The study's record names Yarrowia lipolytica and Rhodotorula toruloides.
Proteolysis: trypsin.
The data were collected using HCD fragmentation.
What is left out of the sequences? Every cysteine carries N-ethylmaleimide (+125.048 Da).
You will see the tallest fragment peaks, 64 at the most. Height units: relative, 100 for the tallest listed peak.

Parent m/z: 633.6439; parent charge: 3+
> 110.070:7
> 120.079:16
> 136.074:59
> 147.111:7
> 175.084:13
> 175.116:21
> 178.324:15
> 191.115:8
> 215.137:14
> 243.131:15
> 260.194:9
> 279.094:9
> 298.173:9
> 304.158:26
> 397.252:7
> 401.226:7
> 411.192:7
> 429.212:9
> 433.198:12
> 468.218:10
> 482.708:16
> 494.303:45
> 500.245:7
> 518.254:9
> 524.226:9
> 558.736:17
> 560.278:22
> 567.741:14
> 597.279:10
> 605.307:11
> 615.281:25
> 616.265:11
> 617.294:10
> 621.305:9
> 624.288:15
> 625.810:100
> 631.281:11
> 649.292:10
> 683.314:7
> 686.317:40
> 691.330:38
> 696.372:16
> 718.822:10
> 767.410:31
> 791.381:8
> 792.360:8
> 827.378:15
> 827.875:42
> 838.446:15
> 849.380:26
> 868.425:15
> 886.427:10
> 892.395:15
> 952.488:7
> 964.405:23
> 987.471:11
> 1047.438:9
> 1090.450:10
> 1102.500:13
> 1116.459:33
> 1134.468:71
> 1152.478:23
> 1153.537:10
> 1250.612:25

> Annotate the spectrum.
147.11 = y1 +K; 260.19 = y2 +I; 397.25 = y3 +H; 494.30 = y4 +P; 696.37 = y5 +W[+15.9949]; 767.41 = y6 +A; 838.45 = y7 +A; 952.49 = y8 +N; 1250.61 = y12; 625.81 = y12^2; 691.33 = y13^2 +M; 791.38 = y15^2 +SL; 560.28 = y16^3 +P; 868.43 = y17^2 +G; 518.25 = b5; 649.29 = b6 +M; 617.29 = y12-NH3^2; 500.25 = b5-H2O; 631.28 = b6-H2O; 298.17 = PSL internal; 429.21 = PSLM internal; 110.07 = Imm-H; 136.07 = Imm-Y

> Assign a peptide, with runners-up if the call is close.
YGPSLMPGGSNAAW[+15.9949]PHIK
Confidence: 0.90